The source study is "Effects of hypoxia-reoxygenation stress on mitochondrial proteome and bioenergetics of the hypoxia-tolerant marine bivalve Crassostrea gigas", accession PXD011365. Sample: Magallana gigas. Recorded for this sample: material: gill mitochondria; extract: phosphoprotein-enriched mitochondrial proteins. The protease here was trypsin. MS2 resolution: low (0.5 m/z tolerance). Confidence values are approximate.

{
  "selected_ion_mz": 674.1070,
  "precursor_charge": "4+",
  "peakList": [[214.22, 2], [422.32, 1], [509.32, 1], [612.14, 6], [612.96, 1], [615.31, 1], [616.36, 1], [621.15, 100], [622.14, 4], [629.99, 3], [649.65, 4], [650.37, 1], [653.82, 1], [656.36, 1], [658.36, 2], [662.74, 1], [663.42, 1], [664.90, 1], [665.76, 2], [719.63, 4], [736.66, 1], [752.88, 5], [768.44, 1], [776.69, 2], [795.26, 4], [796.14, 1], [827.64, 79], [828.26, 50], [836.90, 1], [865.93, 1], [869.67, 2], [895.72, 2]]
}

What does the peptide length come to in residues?
25 amino acid residues.

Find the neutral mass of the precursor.
2692.399 Da, from (m/z − 1.00728) × 4.

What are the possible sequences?
VNPGAVEALAVHPTDPDKFLIGYNR - 0.99

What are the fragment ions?
214.22  b_2
612.14  y_10^2
795.26  y_22^3
827.64  y_23^3

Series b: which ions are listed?
b2.